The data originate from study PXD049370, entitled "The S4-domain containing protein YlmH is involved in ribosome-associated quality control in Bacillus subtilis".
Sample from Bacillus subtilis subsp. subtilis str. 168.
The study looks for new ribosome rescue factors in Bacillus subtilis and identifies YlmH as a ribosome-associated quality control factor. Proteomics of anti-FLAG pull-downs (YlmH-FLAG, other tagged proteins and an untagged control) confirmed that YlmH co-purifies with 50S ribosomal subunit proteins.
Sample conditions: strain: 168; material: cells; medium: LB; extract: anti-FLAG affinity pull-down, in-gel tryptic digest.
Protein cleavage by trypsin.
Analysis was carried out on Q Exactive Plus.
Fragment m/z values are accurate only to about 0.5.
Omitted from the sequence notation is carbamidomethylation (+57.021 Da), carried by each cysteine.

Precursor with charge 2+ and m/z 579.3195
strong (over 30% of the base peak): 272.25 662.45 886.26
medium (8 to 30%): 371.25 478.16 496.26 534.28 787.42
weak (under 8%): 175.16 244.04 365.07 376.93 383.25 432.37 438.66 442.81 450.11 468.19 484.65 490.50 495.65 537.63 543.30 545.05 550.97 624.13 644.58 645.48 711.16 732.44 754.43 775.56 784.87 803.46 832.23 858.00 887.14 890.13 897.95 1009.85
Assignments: 175.16 is y1 | 272.25 is y2 | 371.25 is y3 | 534.28 is y4 | 662.45 is y5 | 775.56 is y6 | 383.25 is b4 | 496.26 is b5 | 787.42 is b7 | 365.07 is b4-H2O | 478.16 is b5-H2O
Peptide: [-17.0265]-QGITIQYVPR, 99%
Modified residues: cyclisation to pyroglutamate on the N-terminus; Explained intensity: 58%; From protein: Putative TrmH family tRNA/rRNA methyltransferase YacO (yacO, Q06753); Location: 48-57; Organism: Bacillus subtilis; Observed mass: 1156.624 Da; Order not fixed by the main ion series: Q1-T4